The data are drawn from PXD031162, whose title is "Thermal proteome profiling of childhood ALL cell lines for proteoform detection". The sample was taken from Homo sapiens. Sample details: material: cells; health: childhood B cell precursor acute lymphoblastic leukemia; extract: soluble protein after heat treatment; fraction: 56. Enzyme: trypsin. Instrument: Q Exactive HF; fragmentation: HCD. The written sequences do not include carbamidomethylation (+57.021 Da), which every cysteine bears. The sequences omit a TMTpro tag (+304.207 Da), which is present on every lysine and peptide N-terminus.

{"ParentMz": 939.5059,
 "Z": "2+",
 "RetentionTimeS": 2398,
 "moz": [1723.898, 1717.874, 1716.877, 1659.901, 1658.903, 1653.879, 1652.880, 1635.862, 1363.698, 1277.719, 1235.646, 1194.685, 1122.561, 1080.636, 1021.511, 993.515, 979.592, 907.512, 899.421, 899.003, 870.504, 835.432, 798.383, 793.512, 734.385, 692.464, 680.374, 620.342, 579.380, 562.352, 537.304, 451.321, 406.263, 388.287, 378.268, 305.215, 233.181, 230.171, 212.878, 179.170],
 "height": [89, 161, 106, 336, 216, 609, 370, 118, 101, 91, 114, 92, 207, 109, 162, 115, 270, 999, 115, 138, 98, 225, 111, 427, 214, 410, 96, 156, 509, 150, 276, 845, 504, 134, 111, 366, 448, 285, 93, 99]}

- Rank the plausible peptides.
  TMM[Oxidation]NTWTLQK
Reliability: 90%

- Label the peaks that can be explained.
  y_1 +K at 451.321, y_2 +Q at 579.380, y_3 +L at 692.464, y_4 +T at 793.512, y_5 +W at 979.592, y_6 +T at 1080.636, y_7 +N at 1194.685, b_1 +T at 406.263, b_2 +M at 537.304, b_4 +M[Oxidation]N at 798.383, y_2-17 at 562.352, y_8-64 at 1277.719, b_3-64 at 620.342, b_4-64 at 734.385, b_5-64 at 835.432, b_6-64 at 1021.511, b_7-64 at 1122.561, b_8-64 at 1235.646, b_9-64 at 1363.698, a_1 at 378.268, precursor-64^2+ at 907.512, cleaved tag at 305.215

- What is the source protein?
  Endoplasmic reticulum aminopeptidase 1 (ERAP1, Q9NZ08), residues 519 to 528.

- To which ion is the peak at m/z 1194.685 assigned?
  m/z 1194.685 corresponds to y_7, i.e. the last 7 residues (NTWTLQK), charge 1+.